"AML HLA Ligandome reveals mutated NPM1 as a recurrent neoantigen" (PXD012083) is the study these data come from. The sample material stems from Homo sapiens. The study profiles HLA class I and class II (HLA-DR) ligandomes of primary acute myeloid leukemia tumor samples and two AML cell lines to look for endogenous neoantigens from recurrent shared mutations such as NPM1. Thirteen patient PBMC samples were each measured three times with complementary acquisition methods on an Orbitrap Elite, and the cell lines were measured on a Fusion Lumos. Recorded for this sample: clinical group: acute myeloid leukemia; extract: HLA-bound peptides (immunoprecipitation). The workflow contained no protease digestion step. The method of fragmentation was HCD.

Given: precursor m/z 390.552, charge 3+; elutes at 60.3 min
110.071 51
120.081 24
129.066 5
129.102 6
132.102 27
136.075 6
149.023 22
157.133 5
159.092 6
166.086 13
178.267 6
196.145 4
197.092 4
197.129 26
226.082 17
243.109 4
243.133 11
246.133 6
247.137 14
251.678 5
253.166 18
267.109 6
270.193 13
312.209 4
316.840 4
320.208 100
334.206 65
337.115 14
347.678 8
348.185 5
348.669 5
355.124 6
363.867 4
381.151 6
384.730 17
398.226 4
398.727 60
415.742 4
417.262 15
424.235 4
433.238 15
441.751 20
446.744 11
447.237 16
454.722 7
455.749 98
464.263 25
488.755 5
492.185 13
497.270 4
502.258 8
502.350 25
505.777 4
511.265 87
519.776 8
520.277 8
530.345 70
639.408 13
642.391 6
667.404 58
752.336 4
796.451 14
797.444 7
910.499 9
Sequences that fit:
  LRFLHENQL [confident, 99%]
Modified residues: none
Intensity explained: 62%
Bonds covered: 7 of 8
Protein match: Dual specificity protein kinase CLK3 (CLK3, P49761)
Residues: 271-279
Species: Homo sapiens
What each peak is:
- imm(H), 110.071
- imm(F), 120.081
- y1, 132.102
- internal NQ, 243.109
- y2-NH3, 243.133
- b2-NH3, 253.166
- internal HE, 267.109
- b2, 270.193
- b5++, 334.206
- internal HEN, 381.151
- b6++, 398.727
- b3, 417.262
- b7-H2O++, 446.744
- b7-NH3++, 447.237
- b7++, 455.749
- a4, 502.350
- b8-NH3++, 511.265
- b8++, 519.776
- b8++ 13C, 520.277
- b4, 530.345
- a5, 639.408
- b5, 667.404
- b6, 796.451
- b7, 910.499